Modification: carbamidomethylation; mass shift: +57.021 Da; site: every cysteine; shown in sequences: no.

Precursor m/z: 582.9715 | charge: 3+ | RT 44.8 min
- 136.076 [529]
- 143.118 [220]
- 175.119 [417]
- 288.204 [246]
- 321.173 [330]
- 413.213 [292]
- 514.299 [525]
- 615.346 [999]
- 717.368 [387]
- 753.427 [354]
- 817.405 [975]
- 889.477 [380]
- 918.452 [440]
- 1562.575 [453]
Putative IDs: {"AKGQPYAITSDTPELR": "strong"}
Mods: none | Elemental formula: C76H123N21O26 | Calculated monoisotopic mass: 1745.8948 Da | Order not fixed by the main ion series: A1-I8, S10-D11, P13-E14
Fragment annotation:
- 136.076 [529] Imm-Y
- 143.118 [220] n/a
- 175.119 [417] y1
- 288.204 [246] y2
- 321.173 [330] n/a
- 413.213 [292] n/a
- 514.299 [525] y4
- 615.346 [999] y5
- 717.368 [387] n/a
- 753.427 [354] n/a
- 817.405 [975] y7
- 889.477 [380] n/a
- 918.452 [440] y8
- 1562.575 [453] n/a

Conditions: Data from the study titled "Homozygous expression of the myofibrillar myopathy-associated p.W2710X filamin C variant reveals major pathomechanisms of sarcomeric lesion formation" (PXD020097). Source species: Mus musculus. Digested with trypsin. Acquired on Q Exactive.